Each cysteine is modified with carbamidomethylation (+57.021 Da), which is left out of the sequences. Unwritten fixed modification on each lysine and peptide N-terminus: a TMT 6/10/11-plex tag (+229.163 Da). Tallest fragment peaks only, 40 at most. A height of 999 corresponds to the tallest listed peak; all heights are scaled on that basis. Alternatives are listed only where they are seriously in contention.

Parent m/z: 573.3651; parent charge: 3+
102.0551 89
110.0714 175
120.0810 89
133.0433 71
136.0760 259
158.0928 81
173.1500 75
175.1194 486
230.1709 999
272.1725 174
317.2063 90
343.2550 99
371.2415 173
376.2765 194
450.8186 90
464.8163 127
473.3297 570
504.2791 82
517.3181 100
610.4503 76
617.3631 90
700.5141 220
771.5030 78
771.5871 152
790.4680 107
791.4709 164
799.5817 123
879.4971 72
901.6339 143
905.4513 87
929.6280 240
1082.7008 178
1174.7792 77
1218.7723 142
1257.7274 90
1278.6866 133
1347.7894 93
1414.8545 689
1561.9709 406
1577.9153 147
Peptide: LKVEPGYPK
Estimated confidence: 0.99
Lower-ranked matches: none
Modifications: only the fixed ones | Formula: C73[13C]12H139N14[15N]3O19 | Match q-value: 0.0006 | From protein: Matrix metalloproteinase-14 (MMP14, P50281) | Observed mass: 1717.073 Da | Stretches of unproven order: P5-G6
Ions assigned:
* 102.0551 = immonium E
* 136.0760 = immonium Y
* 230.1709 = intact tag
* 343.2550 = b1
* 376.2765 = y1
* 464.8163 = b4^2+
* 473.3297 = y2
* 700.5141 = b2
* 771.5871 = a3
* 790.4680 = y5
* 799.5817 = b3
* 1082.7008 = b6

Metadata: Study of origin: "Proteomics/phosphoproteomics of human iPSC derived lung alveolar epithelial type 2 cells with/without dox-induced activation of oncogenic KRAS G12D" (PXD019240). The specimen is from Homo sapiens. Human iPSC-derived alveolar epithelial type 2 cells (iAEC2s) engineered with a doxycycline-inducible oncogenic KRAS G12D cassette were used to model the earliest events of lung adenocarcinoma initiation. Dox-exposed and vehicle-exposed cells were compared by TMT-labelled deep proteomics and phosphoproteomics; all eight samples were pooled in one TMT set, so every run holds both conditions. Sample details: strain: iPSC line with NKX2-1 GFP and SFTPC tdTomato reporters; material: iPSC-derived alveolar epithelial type 2 cells; genotype: doxycycline-inducible KRAS G12D in AAVS1; extract: whole proteome; tmt mix: doxycycline vs vehicle. The peptides come from proteins digested with trypsin. The peptides were measured on Q Exactive HF-X. Multiply charged fragments may be listed at their singly charged m/z, since the data were charge-deconvoluted.